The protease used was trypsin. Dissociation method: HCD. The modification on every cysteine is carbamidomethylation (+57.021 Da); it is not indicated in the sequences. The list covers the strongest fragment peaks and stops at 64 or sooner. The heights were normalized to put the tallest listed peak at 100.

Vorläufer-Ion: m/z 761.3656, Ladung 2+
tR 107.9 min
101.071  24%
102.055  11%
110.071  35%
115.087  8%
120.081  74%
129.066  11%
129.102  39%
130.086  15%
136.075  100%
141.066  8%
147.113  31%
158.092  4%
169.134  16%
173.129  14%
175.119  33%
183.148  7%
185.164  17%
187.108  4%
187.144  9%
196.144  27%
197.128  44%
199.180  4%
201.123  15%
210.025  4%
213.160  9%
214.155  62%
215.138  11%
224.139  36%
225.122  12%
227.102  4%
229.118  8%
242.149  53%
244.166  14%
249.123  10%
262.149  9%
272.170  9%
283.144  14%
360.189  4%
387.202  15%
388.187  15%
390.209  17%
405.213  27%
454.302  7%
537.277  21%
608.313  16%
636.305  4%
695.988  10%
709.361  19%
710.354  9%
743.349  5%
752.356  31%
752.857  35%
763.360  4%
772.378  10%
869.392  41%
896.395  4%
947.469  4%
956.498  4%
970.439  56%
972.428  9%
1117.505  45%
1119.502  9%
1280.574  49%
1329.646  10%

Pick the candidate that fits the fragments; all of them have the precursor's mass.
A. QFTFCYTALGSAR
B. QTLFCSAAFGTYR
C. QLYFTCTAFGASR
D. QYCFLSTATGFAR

Choice C, QLYFTCTAFGASR. Ion types: b and y; matched: 2 for A, 1 for B, 12 for C and 1 for D.

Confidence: fairly confident, 90%
What each peak is:
136.075 Y immonium
120.081 F immonium
214.155 a2
970.439 y9
242.149 b2
1280.574 y11
1117.505 y10
869.392 y8
224.139 b2-H2O
752.857 parent-H2O++ 13C
175.119 y1
752.356 parent-H2O++
405.213 b3
101.071 a1
537.277 y5
709.361 y7
390.209 y4
608.313 y6
387.202 b3-H2O
388.187 b3-NH3
225.122 b2-NH3
129.066 GA internal
249.123 FT internal
262.149 y2
896.395 b7-H2O
158.092 y1-NH3
636.305 b5-NH3